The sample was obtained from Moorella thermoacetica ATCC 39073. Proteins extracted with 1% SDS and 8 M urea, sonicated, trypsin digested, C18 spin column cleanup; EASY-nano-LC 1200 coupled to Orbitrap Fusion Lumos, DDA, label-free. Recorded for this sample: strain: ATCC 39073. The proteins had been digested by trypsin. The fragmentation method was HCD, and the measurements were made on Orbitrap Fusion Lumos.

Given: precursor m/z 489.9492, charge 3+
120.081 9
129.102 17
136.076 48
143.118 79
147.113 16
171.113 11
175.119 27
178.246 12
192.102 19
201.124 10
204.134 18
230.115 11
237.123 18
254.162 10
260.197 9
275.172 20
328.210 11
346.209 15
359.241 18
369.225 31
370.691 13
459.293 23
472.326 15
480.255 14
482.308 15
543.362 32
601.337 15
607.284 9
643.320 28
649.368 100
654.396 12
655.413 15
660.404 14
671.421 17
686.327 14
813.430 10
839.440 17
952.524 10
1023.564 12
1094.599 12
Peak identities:
y1-H2O	129.10
Y immonium	136.08
a2	143.12
y1	147.11
b2	171.11
y2	204.13
PR internal	254.16
y3	275.17
y7++	328.21
y4	346.21
y5	459.29
PRPE internal	480.26
PRPEY internal	643.32
y12++	649.37
y7	655.41
b7	813.43
What it could be: {"GIPRPEYPVLAAGK": "99%"}
Modified residues: none
Chemical formula: C68H110N18O18
Theoretical neutral mass: 1466.8245 Da
Intensity explained: 54%
Measured neutral mass: 1466.826 Da
Order taken from the database: G1-I2, P3-Y7, P8-V9
Likely interfering peptide: VGQHYTIQAIAIR (3+, m/z 490.61): y1 175.12, y3 359.24, y4 472.33, y5 543.36, y6 671.42, b6 686.33